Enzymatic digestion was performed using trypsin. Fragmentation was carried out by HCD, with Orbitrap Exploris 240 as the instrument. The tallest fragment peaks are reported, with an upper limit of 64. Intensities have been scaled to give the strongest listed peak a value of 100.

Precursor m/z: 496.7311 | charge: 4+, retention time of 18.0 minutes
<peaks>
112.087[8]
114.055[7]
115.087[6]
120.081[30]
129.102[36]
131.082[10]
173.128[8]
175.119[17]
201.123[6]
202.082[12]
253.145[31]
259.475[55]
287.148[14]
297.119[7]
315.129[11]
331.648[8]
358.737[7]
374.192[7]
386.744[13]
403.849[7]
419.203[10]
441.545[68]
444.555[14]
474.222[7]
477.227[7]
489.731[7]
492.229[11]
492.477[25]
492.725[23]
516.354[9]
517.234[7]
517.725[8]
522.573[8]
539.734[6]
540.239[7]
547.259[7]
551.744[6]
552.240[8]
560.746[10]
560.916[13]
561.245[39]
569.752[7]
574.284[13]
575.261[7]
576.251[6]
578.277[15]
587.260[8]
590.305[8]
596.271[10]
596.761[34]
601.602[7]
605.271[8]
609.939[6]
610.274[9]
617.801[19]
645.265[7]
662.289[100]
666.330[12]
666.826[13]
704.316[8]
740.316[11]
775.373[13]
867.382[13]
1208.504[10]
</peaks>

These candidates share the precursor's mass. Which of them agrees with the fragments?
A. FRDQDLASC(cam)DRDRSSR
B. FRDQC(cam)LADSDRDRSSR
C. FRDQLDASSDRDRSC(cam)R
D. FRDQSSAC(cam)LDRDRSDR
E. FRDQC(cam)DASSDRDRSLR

Which one? A, FRDQDLASC(cam)DRDRSSR.

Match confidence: almost certain
Assignments: 175.119 y1, 253.145 y4^2, 259.475 y6^3, 569.752 y9^2, 605.271 y10^2, 403.849 y10^3, 441.545 y11^3, 522.573 y13^3, 560.916 y14^3, 419.203 b3, 547.259 b4, 662.289 b5, 331.648 b5^2, 775.373 b6, 1208.504 b10, 740.316 b12^2, 517.234 y8-H2O^2, 517.725 y8-NH3^2, 560.746 y9-H2O^2, 561.245 y9-NH3^2, 596.271 y10-H2O^2, 596.761 y10-NH3^2, 287.148 b2-NH3, 645.265 b5-NH3, 492.229 prec-H2O^4, 492.477 prec-NH3^4, 112.087 Imm-R-NH3, 120.081 Imm-F, 492.725 prec-NH3^4 isotope